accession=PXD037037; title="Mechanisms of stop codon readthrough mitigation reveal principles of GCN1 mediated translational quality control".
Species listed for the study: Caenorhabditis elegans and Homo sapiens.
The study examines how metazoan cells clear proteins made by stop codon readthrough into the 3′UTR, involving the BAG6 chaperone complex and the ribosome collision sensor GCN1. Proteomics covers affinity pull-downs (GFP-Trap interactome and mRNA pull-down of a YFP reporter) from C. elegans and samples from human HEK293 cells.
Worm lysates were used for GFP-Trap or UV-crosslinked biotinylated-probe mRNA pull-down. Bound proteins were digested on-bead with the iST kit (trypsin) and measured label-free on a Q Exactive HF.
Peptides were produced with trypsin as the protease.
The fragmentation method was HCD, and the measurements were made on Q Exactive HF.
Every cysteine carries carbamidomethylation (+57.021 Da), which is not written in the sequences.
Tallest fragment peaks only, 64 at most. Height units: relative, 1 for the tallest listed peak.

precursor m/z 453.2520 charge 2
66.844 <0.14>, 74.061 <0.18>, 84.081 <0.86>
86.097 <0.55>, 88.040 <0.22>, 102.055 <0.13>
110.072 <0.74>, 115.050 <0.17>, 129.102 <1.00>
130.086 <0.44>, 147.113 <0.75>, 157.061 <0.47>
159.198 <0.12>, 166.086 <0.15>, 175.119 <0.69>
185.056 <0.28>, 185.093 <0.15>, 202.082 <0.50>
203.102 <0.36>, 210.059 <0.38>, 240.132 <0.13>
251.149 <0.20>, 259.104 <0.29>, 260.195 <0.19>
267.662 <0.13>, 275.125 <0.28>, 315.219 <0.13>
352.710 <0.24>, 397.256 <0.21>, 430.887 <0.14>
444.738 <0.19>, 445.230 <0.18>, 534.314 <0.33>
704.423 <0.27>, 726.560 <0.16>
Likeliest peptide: SNGLHHLK
Estimated confidence: near certain, 99%
Mods: none | Molecular formula: C39H64N14O11 | Calculated monoisotopic mass: 904.4879 Da | Intensity explained: 67% | From protein: Chitin-binding type-2 domain-containing protein (C39D10.7, Q18529) | Observed mass: 904.489 Da
Explained peaks: 147.113: y(1); 260.195: y(2); 397.256: y(3); 534.314: y(4); 267.662: y(4)++; 704.423: y(6); 352.710: y(6)++; 202.082: b(2); 259.104: b(3); 129.102: y(1)-H2O; 130.086: y(1)-NH3; 185.056: b(2)-NH3; 444.738: precursor-NH3++; 251.149: internal LH; 275.125: internal HH; 445.230: internal GLHH; 84.081: immonium K-NH3; 86.097: immonium L/I; 110.072: immonium H